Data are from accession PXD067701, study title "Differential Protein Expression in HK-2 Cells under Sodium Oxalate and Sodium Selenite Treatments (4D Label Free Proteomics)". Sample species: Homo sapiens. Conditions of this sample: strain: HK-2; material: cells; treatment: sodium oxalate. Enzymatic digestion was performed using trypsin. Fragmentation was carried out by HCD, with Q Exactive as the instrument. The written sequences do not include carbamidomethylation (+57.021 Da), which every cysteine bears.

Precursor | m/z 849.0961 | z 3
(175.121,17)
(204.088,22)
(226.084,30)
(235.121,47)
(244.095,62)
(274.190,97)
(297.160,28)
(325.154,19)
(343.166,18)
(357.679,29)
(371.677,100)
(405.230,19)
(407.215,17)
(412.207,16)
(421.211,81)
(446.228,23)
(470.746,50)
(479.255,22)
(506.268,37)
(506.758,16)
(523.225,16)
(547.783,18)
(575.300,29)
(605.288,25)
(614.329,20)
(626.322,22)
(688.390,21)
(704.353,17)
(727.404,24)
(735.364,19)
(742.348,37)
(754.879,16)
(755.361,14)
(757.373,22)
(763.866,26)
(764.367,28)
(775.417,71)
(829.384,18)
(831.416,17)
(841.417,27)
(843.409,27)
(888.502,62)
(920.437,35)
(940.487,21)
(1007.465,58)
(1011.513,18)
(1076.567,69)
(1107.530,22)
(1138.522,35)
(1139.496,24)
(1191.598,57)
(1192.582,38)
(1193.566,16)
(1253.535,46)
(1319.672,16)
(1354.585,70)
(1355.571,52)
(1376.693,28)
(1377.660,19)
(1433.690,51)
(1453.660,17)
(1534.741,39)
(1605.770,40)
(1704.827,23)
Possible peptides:
1) HPNQQHVVATGGQDGMLSIWDVR - secure
Elemental formula: C109H169N35O34S
Calculated monoisotopic mass: 2544.2292 Da
Error: +14.6 ppm
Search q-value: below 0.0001
From protein: Nucleoporin Nup43 (NUP43, Q8NFH3)
Protein positions: 226-248
Measured neutral mass: 2544.266 Da
Peaks accounted for: 175.121 [y1+], 235.121 [b2+], 244.095 [int. QD], 274.190 [y2+], 371.677 [b6++], 412.207 [b7-H2O++], 421.211 [b7++], 470.746 [b8++], 506.268 [b9++], 547.783 [b10-H2O++], 575.300 [y4+], 605.288 [b5+], 688.390 [y5+], 704.353 [int. PNQQHV], 735.364 [b14++], 742.348 [b6+], 755.361 [b15-NH3++], 763.866 [b15++], 764.367 [b15++ M+1], 775.417 [y6+], 829.384 [b16++], 841.417 [b7+], 843.409 [p-NH3+++], 888.502 [y7+], 920.437 [b18-H2O++], 940.487 [b8+], 1011.513 [b9+], 1076.567 [y9+], 1191.598 [y10+], 1319.672 [y11+], 1376.693 [y12+], 1433.690 [y13+], 1534.741 [y14+], 1605.770 [y15+]